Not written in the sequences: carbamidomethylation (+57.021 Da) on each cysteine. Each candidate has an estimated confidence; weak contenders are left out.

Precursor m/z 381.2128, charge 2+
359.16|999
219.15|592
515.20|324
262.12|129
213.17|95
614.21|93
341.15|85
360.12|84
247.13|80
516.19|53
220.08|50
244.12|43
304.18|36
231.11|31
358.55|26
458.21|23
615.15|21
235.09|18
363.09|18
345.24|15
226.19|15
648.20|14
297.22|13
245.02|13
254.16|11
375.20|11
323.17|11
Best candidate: FVGVPDK
How sure: very strong
Theoretical neutral mass: 760.4119 Da; Share of listed intensity explained: 88%; Cleavages seen: 5 of 6; Species: Bacillus subtilis; Residues whose order the peaks leave open: D6-K7
Peak assignments:
| m/z | ion |
|---|---|
| 219.15 | a2 |
| 244.12 | y2-18 |
| 247.13 | b2 |
| 262.12 | y2 |
| 304.18 | b3 |
| 341.15 | y3-18 |
| 359.16 | y3 |
| 360.12 | y3 13C |
| 458.21 | y4 |
| 515.20 | y5 |
| 516.19 | y5 13C |
| 614.21 | y6 |

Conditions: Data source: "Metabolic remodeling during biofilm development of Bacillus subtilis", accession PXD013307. The sample originates from Bacillus subtilis subsp. subtilis NCIB 3610 = ATCC 6051 = DSM 10. Sample conditions: strain: NCIB 3610; material: pellicle biofilm cells; time: 28 h. Peptides were generated by digestion with trypsin. Ion dissociation was performed by HCD. The fragment scans are low resolution (about ±0.5 m/z).